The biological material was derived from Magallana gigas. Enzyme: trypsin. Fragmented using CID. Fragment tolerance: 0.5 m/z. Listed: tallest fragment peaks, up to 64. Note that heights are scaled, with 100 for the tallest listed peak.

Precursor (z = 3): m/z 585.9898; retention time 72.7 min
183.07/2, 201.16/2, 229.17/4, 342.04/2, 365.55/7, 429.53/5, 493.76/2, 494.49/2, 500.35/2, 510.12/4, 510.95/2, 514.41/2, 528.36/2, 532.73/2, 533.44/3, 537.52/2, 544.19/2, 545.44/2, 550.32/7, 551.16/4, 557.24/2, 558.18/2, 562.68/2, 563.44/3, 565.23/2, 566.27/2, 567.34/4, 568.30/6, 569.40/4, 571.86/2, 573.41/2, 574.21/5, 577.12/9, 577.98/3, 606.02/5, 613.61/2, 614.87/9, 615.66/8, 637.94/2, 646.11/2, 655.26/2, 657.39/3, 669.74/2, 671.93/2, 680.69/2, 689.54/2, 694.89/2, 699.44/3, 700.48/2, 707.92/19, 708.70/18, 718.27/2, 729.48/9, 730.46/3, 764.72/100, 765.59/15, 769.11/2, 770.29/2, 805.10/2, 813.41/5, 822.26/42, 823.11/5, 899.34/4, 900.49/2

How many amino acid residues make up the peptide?
Number of residues: 15.

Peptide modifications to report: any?
No modification to report.

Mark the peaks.
b2 (229.17), y7^2+ (365.55), y8^2+ (429.53), y9^2+ (493.76), y5 (533.44), y10^2+ (550.32), y11^2+ (614.87), b5 (657.39), y12^2+ (707.92), y7 (729.48), y7 isotope (730.46), y13^2+ (764.72), y14^2+ (822.26)

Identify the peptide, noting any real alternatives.
1. IDLWELEKPVLGTDK (0.99)